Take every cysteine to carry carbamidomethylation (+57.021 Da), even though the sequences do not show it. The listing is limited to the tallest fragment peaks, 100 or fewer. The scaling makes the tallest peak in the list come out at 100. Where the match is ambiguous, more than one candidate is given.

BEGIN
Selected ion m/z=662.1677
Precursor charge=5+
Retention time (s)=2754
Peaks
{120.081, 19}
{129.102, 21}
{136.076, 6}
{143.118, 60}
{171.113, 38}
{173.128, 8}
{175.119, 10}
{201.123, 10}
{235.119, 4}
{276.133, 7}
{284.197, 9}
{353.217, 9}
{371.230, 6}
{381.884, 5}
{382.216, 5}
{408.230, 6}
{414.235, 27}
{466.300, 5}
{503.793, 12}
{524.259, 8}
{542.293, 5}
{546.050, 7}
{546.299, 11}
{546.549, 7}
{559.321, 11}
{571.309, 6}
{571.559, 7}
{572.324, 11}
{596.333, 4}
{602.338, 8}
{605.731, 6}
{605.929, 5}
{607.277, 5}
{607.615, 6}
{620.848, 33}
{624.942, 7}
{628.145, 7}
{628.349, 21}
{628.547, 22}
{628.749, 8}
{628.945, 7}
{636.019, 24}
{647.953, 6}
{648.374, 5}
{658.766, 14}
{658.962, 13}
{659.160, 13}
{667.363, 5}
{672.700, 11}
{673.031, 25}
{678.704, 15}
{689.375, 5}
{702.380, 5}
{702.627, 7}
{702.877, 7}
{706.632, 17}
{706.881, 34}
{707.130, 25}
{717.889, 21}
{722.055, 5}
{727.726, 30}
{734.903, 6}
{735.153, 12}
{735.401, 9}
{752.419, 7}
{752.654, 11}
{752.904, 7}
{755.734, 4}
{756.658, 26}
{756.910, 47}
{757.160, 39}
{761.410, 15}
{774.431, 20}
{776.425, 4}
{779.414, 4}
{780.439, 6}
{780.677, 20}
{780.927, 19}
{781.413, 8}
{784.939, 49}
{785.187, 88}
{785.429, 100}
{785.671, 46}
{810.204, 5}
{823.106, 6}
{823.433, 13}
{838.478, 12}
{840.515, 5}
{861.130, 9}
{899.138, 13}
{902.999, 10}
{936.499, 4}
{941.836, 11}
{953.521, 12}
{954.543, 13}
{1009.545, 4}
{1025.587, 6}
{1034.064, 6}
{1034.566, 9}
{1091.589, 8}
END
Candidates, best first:
1. AVISIKDLNATFQTEKIGHPHGLQITYRR [99%]
Modifications: none; Share of listed intensity explained: 41%; Backbone bonds with an ion: 19 of 28; From protein: Arf-GAP with dual PH domain-containing protein 2 (ADAP2, Q9NPF8); Protein's organism: Homo sapiens; Observed mass: 3305.802 Da
Peak labels: 120.08: imm. F | 136.08: imm. Y | 143.12: a2 | 171.11: b2 | 175.12: y1 | 284.20: b3 | 353.22: b4-18 | 371.23: b4 | 381.88: y9^3+ | 382.22: y9^3+ isotope | 414.24: y10^3+ | 466.30: b5-18 | 503.79: y8^2+ | 559.32: y14^3+ | 572.32: y9^2+ | 602.34: y15^3+ | 620.85: y10^2+ | 628.15: y27^5+ | 628.35: y27^5+ isotope | 628.55: y27^5+ 2nd isotope | 628.75: y27^5+ 3rd isotope | 636.02: y16^3+ | 658.77: parent-17^5+ | 658.96: parent-17^5+ isotope | 659.16: parent-17^5+ 2nd isotope | 678.70: y17^3+ | 689.38: y11^2+ | 717.89: y12^2+ | 727.73: y18^3+ | 761.41: y19^3+ | 774.43: y13^2+ | 823.11: y21^3+ | 823.43: y21^3+ isotope | 838.48: y14^2+ | 840.52: b8 | 899.14: y23^3+ | 903.00: y15^2+ | 941.84: y24^3+ | 953.52: y16^2+ | 1034.06: b19^2+ | 1034.57: b19^2+ isotope

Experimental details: The sample is from Homo sapiens. Digest: trypsin. Fragmentation: HCD.